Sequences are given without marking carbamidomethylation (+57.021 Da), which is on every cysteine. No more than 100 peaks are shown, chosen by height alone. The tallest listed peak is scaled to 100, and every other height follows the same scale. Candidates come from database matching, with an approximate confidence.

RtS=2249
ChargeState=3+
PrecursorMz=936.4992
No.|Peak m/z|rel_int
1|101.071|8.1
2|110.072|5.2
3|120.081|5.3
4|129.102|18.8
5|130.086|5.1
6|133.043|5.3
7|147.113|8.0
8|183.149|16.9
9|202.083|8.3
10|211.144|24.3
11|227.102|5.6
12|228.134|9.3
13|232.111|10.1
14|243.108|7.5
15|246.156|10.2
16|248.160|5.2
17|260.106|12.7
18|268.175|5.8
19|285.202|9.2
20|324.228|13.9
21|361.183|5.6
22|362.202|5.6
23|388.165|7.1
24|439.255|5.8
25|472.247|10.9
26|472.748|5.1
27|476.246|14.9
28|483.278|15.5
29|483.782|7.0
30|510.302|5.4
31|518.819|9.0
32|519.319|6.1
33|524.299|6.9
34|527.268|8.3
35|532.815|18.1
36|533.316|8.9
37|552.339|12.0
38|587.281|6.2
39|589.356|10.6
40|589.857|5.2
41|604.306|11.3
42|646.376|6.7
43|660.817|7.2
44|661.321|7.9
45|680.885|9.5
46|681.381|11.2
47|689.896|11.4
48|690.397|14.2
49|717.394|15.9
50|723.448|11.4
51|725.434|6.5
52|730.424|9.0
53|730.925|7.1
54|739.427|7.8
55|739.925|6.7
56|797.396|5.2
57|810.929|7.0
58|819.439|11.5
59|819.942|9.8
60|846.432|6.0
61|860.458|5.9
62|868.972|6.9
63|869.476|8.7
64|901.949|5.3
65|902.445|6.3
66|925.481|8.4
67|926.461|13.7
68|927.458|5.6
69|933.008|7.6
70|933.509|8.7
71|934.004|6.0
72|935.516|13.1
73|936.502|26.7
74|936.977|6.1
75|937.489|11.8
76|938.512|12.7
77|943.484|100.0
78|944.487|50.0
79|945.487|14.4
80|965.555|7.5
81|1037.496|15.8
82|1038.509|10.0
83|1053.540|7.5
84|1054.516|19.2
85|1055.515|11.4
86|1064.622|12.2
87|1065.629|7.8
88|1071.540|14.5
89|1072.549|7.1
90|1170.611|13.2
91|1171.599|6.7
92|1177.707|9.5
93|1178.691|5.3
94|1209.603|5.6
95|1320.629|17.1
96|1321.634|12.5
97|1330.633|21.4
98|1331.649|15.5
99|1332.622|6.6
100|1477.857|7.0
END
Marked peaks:
147.113: y1 +K
248.160: y2 +T
362.202: y3 +N
476.246: y4 +N
604.306: y5 +Q
717.394: y6 +L
846.432: y7 +E
943.484: y8 +P
472.247: y8^2
1071.540: y9 +Q
1170.611: y10 +V
1330.633: y11 +C
285.202: b2 +KR
723.448: b6
965.555: b8 +NQ
483.278: b8^2
1064.622: b9 +V
532.815: b9^2
1177.707: b10 +I
589.356: b10^2
646.376: b11^2 +N
689.896: b12^2 +S
1477.857: b13 +V
739.427: b13^2
819.439: b14^2 +C
868.972: b15^2 +V
933.008: b16^2 +Q
129.102: y1-H2O
130.086: y1-NH3
587.281: y5-NH3
925.481: y8-H2O
926.461: y8-NH3
1053.540: y9-H2O
1054.516: y9-NH3
527.268: y9-H2O^2
268.175: b2-NH3
524.299: b9-NH3^2
680.885: b12-H2O^2
681.381: b12-NH3^2
730.424: b13-H2O^2
810.929: b14-NH3^2
860.458: b15-NH3^2
936.502: p^3
183.149: int(PL-CO)
202.083: int(NS)
211.144: int(PL)
227.102: int(PE)
228.134: int(QV)
232.111: int(VC-CO)
243.108: int(NQ)
260.106: int(VC)
324.228: int(PLL)
388.165: int(CVQ)
439.255: int(PLLD)
101.071: imm(Q)
133.043: imm(C(cam))
472.748: y8^2+i
483.782: b8^2+i
533.316: b9^2+i
589.857: b10^2+i
690.397: b12^2+i
730.925: b13-H2O^2+i
739.925: b13^2+i
819.942: b14^2+i
869.476: b15^2+i
927.458: y8-NH3+i
933.509: b16^2+i
934.004: b16^2+2i
944.487: y8+i
945.487: y8+2i
1055.515: y9-NH3+i
1065.629: b9+i
1072.549: y9+i
Likeliest peptide: KRPLLDNQVINSVCVQPELQNNTK (almost certain)
Monoisotopic mass: 2806.4760 Da; Backbone bonds with an ion: 18 of 23; From protein: Polyhomeotic-like protein 3 (PHC3, Q8NDX5); Protein positions: 733-756; Species: Homo sapiens; Stretches of unproven order: K1-R2, P3-D6, N7-Q8

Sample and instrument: The sample under study is from Homo sapiens. Conditions of this sample: run type: fraction series; strain: HCCLM3; material: cells; health: hepatocellular carcinoma; method: Q Exactive, data-dependent LC-MS/MS. Note that fragmentation was by HCD.